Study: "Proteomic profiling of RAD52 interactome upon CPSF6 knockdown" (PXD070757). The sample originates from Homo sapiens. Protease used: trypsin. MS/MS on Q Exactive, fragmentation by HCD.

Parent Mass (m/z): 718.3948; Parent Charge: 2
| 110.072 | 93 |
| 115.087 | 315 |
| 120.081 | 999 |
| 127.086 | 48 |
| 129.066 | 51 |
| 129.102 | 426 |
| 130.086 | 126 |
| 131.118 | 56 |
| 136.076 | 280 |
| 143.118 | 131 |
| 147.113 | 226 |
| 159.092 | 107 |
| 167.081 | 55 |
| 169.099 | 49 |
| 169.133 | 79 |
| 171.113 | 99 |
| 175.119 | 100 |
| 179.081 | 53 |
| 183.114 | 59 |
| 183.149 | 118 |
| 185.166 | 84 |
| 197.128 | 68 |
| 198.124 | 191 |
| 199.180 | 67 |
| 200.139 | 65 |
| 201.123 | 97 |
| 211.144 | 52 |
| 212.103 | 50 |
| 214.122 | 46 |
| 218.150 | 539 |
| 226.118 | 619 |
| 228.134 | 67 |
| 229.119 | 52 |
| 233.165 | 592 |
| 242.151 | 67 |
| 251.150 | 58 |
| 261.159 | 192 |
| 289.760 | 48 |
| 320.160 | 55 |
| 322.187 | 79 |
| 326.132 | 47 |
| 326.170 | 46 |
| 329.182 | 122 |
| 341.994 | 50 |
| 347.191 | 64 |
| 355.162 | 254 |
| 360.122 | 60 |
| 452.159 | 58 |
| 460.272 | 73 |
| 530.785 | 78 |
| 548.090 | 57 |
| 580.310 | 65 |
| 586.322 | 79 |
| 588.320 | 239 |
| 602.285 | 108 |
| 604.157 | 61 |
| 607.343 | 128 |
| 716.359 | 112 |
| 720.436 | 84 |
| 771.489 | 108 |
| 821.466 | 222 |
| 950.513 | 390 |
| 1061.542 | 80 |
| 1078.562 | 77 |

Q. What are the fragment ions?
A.
147.11: y1
218.15: y2
347.19: y3
460.27: y4
607.34: y5
720.44: y6
821.47: y7
950.51: y8
1078.56: y9
588.32: y10++
261.16: b2
716.36: b6
129.10: y1-H2O
130.09: y1-NH3
200.14: y2-H2O
201.12: y2-NH3
329.18: y3-H2O
1061.54: y9-NH3
530.79: y9-H2O++
233.17: a2
198.12: PQ-CO internal
226.12: PQ internal
355.16: PQE internal
120.08: imm F

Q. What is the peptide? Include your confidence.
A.
  LFPQETLFLEAK, 99%

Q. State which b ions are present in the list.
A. b2 and b6.